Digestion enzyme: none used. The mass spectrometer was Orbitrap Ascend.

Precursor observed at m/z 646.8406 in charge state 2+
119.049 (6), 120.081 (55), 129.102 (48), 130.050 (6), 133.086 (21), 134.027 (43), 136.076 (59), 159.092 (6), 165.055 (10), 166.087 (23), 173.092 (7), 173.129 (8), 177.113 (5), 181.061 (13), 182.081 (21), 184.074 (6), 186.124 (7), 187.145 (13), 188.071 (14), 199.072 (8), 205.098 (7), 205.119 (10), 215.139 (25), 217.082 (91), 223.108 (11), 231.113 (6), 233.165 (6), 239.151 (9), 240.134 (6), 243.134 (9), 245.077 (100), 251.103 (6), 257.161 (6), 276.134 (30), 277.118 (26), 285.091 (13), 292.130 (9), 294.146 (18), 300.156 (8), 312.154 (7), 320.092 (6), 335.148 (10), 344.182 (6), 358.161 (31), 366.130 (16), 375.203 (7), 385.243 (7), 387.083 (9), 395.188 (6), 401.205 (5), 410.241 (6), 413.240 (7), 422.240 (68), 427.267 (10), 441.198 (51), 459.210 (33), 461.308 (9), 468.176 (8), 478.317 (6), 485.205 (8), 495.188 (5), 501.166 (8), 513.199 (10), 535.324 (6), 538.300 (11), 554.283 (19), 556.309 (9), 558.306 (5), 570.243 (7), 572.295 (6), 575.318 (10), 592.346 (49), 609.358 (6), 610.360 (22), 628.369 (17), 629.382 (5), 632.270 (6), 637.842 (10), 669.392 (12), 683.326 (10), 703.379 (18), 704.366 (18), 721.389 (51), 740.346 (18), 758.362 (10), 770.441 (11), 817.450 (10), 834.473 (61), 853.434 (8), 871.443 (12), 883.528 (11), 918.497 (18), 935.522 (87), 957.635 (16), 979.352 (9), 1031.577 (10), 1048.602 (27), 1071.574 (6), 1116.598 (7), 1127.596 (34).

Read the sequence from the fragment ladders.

The precursor ion at m/z 646.8406 carries charge 2+, so its neutral mass is 1291.667 Da.

We read the y series from the C-terminus, starting from water plus a proton (19.018):
y1 166.087: +147.069 = F
y2 294.146: +128.059 = Q
y3 422.240: +128.094 = K
y4 535.324: +113.084 = L/I
y5 592.346: +57.022 = G
y6 721.389: +129.043 = E
y7 834.473: +113.084 = L/I
y8 935.522: +101.049 = T
y9 1048.602: +113.080 = L/I
The gap from the last y ion to the whole peptide (MH+) is 244.07, which corresponds to a gap that fits D + E, or M(+15.99) + P (order open)

b-ion series, N-terminus onward, starting at 1.007 (a proton):
b2 245.077: +244.070 = a gap that fits D + E, or M(+15.99) + P (order open)
b3 358.161: +113.084 = L/I
b4 459.210: +101.049 = T
b5 572.295: +113.085 = L/I
b? 758.362: +186.067 = a gap that fits W, or A + D, or E + G (order open)
b? 871.443: +113.081 = L/I
b? 1127.596: +256.153 = a gap that fits K + Q (order open)
From the last b ion up to MH+ less water: 147.07 = F

Reading, N- to C-terminus: <gap 244.070>LTLEGLKQF (unresolved stretches are given as masses). L = Leu or Ile.

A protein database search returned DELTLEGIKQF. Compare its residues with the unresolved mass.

- DE: calculated 244.070, observed 244.070
Calculated mass 1291.666 Da; observed 1291.667 Da.

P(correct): 0.99
Ions assigned:
245.08: b2
217.08: a2
935.52: y8
422.24: y3
834.47: y7
120.08: imm F
441.20: b4-H2O
721.39: y6
592.35: y5
1127.60: b10
459.21: b4
358.16: b3
276.13: y2-H2O
1048.60: y9
277.12: y2-NH3
215.14: internal LT
166.09: y1
554.28: b5-H2O
294.15: y2
703.38: y6-H2O
918.50: y8-NH3
740.35: b7-H2O
704.37: y6-NH3
187.15: internal LT-CO
871.44: b8
427.27: internal GIKQ
758.36: b7
817.45: y7-NH3
637.84: precursor-H2O(2+)
1031.58: y9-NH3
575.32: y5-NH3
683.33: b6-H2O
243.13: internal EL
853.43: b8-H2O
300.16: internal LEG
413.24: internal LEGI
535.32: y4
257.16: internal KQ
572.30: b5
344.18: internal ELT
401.21: internal TLEG